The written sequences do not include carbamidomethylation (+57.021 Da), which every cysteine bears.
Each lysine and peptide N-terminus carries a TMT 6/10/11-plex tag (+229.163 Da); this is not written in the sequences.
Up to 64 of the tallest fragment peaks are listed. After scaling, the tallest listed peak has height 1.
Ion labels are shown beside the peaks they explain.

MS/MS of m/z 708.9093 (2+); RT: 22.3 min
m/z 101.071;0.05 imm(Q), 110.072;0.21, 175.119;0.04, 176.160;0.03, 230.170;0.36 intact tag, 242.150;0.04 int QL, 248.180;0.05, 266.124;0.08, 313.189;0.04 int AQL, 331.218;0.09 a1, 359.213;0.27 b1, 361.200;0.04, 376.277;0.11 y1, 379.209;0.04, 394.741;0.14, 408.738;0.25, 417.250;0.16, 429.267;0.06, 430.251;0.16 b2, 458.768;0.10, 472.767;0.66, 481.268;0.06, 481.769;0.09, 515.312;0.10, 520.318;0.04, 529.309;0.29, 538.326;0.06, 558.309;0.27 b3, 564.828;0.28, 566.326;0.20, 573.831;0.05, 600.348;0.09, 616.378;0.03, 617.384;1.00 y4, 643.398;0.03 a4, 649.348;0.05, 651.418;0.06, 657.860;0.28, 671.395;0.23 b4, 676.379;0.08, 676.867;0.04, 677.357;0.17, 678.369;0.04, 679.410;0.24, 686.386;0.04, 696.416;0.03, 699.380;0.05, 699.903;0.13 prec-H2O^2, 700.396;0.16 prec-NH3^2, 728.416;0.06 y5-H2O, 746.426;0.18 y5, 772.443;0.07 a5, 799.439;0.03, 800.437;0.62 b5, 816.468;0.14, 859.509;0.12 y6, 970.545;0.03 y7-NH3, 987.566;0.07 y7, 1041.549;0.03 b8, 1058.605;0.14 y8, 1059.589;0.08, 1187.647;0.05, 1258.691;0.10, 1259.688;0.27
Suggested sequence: EAQLEPGSK
Est. probability: 99%
Molecular formula: C56[13C]8H107N13[15N]2O20 | Cleavages seen: 6 of 8 | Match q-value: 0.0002 | Stretches of unproven order: P6-S8

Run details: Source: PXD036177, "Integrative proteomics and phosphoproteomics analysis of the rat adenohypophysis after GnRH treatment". Source organism: Rattus norvegicus. Sample conditions: material: adenohypophysis; multiplexed conditions: negative control and GnRH (gonadorelin) treated. Proteolysis: trypsin. Spectra were acquired by HCD fragmentation; the instrument was Q Exactive HF.